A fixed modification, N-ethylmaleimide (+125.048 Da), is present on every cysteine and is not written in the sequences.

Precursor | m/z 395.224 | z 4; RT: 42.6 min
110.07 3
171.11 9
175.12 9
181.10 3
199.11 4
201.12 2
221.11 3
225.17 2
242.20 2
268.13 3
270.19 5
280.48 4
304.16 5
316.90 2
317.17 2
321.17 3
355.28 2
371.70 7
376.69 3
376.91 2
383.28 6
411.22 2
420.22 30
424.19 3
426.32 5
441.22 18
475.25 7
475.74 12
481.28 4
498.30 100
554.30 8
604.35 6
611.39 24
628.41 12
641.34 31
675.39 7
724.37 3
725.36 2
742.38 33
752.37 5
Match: RILDIQPTSIHER (almost certain)
Mods: none
Calculated monoisotopic mass: 1576.8685 Da
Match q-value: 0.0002
Peak labels: 110.07 [imm H]; 171.11 [int(PT-CO)]; 175.12 [y1]; 181.10 [int(PT-H2O)]; 199.11 [int(PT)]; 201.12 [int(SI)]; 221.11 [y3++]; 242.20 [a2]; 270.19 [b2]; 280.48 [y7+++]; 304.16 [y2]; 321.17 [y5++]; 355.28 [a3]; 371.70 [y6++]; 383.28 [b3]; 411.22 [y7-H2O++]; 420.22 [y7++]; 424.19 [y3-NH3]; 441.22 [y3]; 475.25 [y8-H2O++]; 475.74 [y8-NH3++]; 481.28 [b4-NH3]; 498.30 [b4]; 554.30 [y4]; 611.39 [b5]; 641.34 [y5]; 724.37 [y6-H2O]; 725.36 [y6-NH3]; 742.38 [y6]

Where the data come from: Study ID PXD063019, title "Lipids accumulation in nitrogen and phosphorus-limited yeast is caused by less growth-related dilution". Species listed for the study: Yarrowia lipolytica and Rhodotorula toruloides. Experimental condition: strain: IFO0880; material: cells; method: label-free data-dependent acquisition, Orbitrap Fusion Lumos. Enzyme used for proteolysis: trypsin. Fragment ions were generated by HCD.